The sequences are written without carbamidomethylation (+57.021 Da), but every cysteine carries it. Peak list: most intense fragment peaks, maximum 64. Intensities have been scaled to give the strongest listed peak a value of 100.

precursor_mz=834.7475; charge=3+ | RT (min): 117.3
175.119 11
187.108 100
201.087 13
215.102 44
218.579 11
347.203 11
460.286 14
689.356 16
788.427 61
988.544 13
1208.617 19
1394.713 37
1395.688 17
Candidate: DVAEADALSHVWGYTVVNDITAR
Posterior probability: 90%
Chemical formula: C110H168N30O37 | Theoretical neutral mass: 2501.2187 Da | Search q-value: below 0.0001 | Observed mass: 2501.221 Da | Order taken from the database: D1-V2, A3-V11, G13-Y14, T15-V16, N18-D19, T21-A22
Annotation:
ion	m/z
y1	175.119
y3	347.203
y4	460.286
y6	689.356
y7	788.427
y9	988.544
y11	1208.617
y12	1394.713
b2	215.102
a2	187.108
internal AE	201.087

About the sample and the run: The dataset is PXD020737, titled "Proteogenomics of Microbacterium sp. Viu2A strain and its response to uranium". The biological material was derived from Microbacterium sp. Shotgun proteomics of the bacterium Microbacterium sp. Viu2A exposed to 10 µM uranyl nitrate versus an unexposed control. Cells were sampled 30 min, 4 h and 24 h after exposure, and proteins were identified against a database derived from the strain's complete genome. Experimental condition: strain: Viu2A. The digesting enzyme was trypsin. MS instrument: Q Exactive HF.